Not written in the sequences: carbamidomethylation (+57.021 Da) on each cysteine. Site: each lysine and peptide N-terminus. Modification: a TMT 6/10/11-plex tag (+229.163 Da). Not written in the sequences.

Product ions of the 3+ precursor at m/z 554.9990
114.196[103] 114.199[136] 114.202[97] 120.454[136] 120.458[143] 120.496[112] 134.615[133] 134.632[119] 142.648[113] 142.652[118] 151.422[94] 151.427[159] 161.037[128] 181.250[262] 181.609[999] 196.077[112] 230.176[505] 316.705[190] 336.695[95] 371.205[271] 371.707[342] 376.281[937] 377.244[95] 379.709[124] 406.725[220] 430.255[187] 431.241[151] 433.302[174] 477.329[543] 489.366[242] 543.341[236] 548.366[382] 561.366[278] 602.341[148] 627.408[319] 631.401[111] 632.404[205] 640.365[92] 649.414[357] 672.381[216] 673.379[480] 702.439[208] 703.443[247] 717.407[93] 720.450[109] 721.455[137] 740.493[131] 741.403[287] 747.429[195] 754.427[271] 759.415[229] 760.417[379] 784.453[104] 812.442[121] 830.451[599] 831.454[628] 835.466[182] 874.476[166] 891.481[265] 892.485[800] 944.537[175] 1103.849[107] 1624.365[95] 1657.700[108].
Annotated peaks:
ion	m/z
y(1) +K	376.28
y(2) +T	477.33
y(3) +A	548.37
y(4) +T	649.41
y(5) +A	720.45
b(2) +EA	430.26
b(3) +L	543.34
b(4) +E	672.38
b(5) +S	759.42
b(6) +A	830.45
y(4)-H2O	631.40
y(5)-H2O	702.44
b(5)-H2O	741.40
b(6)-H2O	812.44
b(6) 13C	831.45
ID: EALESALATATK (99%)
Precursor mass error: +8.8 ppm
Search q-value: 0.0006
Protein: Transcription termination/antitermination protein NusA (nusA, P0AFF8)
Position in protein: 25-36
Organism: Escherichia coli
Neutral mass: 1661.975 Da
Peptide ends: one end was not made by the enzyme
Residues whose order the peaks leave open: E1-A2

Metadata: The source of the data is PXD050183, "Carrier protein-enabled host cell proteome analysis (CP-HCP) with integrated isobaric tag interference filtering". The analysed material came from Escherichia coli. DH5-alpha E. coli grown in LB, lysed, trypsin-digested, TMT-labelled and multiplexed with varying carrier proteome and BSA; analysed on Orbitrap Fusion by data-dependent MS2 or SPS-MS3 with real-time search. Recorded for this sample: strain: DH5-alpha; material: cell lysate digest; medium: LB broth. The peptides result from digestion with trypsin. MS/MS on Orbitrap Fusion, fragmentation by HCD.